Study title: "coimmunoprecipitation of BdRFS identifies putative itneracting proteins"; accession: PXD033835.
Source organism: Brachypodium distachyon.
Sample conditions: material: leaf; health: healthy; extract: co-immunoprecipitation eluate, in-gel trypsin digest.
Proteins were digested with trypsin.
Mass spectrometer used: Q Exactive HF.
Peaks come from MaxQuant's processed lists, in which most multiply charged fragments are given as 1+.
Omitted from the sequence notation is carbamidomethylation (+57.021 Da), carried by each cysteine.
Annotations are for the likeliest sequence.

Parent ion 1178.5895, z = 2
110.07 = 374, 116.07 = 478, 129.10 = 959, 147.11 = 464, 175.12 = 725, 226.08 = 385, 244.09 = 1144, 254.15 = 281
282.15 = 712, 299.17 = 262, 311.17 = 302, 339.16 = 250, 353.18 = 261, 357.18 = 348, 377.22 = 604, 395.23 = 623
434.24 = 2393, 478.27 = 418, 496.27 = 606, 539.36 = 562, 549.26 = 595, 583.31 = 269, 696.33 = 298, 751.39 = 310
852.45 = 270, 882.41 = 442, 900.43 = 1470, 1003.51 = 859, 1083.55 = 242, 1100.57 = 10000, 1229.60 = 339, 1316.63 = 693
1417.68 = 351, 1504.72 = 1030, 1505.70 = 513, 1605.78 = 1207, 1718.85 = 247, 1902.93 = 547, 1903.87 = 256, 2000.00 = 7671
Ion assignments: y1 (175.12), y3 (377.22), y4 (434.24), y5 (549.26), y6 (696.33), y9 (1003.51), y10 (1100.57), y11 (1229.60), y12 (1316.63), y13 (1417.68), y14 (1504.72), y15 (1605.78), y16 (1718.85), y18 (1902.93), y19 (2000.00), b2 (244.09), b3 (357.18), b7 (751.39), b8 (852.45), y10-NH3 (1083.55), b2-H2O (226.08), b3-H2O (339.16), internal PPS (282.15), internal LPPS (395.23), internal PPSLT (496.27), internal PPSLTS (583.31)
Rank 1: ENLPPSLTSTSEPPPLFDGTTR [99%]
Formula: C103H162N26O37; Mass error: +2.1 ppm; From protein: GST N-terminal domain-containing protein (LOC100842990, I1H6R7); Protein's organism: Brachypodium distachyon; Neutral mass: 2355.164 Da